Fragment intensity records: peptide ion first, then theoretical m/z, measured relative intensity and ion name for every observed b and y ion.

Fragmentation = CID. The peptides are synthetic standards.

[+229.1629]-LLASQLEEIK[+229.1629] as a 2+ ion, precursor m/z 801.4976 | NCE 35
343.254;70 <b1>
376.276;91 <y1>
456.338;86 <b2>
489.360;86 <y2>
527.375;85 <b3>
573.832;2 <y8(2+)>
614.407;42 <b4>
618.402;78 <y3>
630.374;3 <y9(2+)>
742.466;62 <b5>
747.445;81 <y4>
855.550;59 <b6>
860.529;63 <y5>
984.593;60 <b7>
988.588;25 <y6>
1075.620;100 <y7>
1113.635;93 <b8>
1146.657;91 <y8>
1226.719;78 <b9>
1259.741;75 <y9>

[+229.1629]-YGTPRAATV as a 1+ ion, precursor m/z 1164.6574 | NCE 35
393.234;17 <b1>
450.255;18 <b2>
517.309;4 <y5>
551.303;100 <b3>
614.362;65 <y6>
648.355;2 <b4>
715.410;8 <y7>
772.431;22 <y8>
804.457;77 <b5>
875.494;24 <b6>
946.531;27 <b7>
1047.578;75 <b8>

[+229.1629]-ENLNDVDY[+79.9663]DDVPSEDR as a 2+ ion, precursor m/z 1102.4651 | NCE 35
359.213;3 <b1>
473.256;10 <b2>
506.221;1 <y4>
586.340;11 <b3>
603.273;55 <y5>
700.383;13 <b4>
702.342;100 <y6>
815.410;59 <b5>
817.369;41 <y7>
914.478;16 <b6>
932.396;5 <y8>
1029.505;56 <b7>
1175.425;36 <y9>
1272.535;5 <b8>
1290.452;14 <y10>
1387.562;28 <b9>
1389.521;37 <y11>
1502.589;70 <b10>
1504.547;12 <y12>
1601.657;56 <b11>
1618.590;4 <y13>
1731.675;3 <y14>
1845.717;4 <y15>
1914.784;3 <b14>